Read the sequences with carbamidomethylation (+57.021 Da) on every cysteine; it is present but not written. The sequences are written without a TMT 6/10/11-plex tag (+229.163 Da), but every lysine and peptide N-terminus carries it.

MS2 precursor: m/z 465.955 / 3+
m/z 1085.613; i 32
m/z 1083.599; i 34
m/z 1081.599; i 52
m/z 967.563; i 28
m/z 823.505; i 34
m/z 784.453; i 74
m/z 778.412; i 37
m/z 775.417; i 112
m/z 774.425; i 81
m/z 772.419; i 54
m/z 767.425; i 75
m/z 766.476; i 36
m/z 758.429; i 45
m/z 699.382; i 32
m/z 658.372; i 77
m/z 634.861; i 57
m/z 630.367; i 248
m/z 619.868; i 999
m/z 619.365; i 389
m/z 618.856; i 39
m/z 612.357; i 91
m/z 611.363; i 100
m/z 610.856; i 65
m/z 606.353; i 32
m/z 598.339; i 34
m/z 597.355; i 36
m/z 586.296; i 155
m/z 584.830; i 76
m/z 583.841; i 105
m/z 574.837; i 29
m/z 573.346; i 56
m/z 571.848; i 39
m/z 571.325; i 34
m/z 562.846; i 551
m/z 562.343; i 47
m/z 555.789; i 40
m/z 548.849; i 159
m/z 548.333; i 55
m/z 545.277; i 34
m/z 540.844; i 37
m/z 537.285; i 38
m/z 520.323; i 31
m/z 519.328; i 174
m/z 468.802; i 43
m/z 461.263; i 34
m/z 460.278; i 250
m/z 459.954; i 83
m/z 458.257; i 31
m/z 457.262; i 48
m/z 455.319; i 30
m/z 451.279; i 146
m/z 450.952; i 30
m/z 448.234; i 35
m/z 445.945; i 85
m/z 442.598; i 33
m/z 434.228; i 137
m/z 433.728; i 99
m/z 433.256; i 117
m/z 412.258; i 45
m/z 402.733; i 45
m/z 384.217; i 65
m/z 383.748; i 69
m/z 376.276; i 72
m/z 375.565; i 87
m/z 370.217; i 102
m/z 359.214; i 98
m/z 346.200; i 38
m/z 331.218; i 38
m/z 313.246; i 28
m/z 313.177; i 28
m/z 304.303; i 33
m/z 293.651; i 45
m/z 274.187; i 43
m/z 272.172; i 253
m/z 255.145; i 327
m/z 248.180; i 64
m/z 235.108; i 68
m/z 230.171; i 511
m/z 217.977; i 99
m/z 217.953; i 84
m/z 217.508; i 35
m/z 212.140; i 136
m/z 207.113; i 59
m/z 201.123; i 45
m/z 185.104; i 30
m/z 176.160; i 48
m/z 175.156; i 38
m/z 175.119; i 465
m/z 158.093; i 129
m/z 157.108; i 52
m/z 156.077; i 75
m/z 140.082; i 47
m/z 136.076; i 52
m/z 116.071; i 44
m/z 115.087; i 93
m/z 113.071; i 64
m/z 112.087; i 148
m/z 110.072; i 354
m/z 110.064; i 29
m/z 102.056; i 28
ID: ETLGHKPR
Confidence in the match: near certain
Chemical formula: C56[13C]8H108N16[15N]2O16
Explained intensity: 42%
Cleavages seen: 7 of 7
Neutral mass: 1394.843 Da
Fragment annotation:
imm(E) 102.056
imm(H) 110.072
imm(R-NH3) 112.087
y1-H2O 157.108
y1-NH3 158.093
y1 175.119
whole tag 230.171
y2-NH3 255.145
y2 272.172
a1 331.218
b1 359.214
y4^2 383.748
b5^2 384.217
y5^2 412.258
prec-H2O^3 459.954
prec-NH3^3 460.278
y6^2 468.802
y7^2 519.328
b6^2 562.846
b3 573.346
b4-H2O 612.357
b4 630.367
b5 767.425
y5 823.505

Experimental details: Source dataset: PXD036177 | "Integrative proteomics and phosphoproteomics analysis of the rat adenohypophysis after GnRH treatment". Sample from Rattus norvegicus. Sample details: material: adenohypophysis; multiplexed conditions: negative control and GnRH (gonadorelin) treated. Digestion enzyme: trypsin. Instrument used: Q Exactive HF. Fragmentation used: HCD.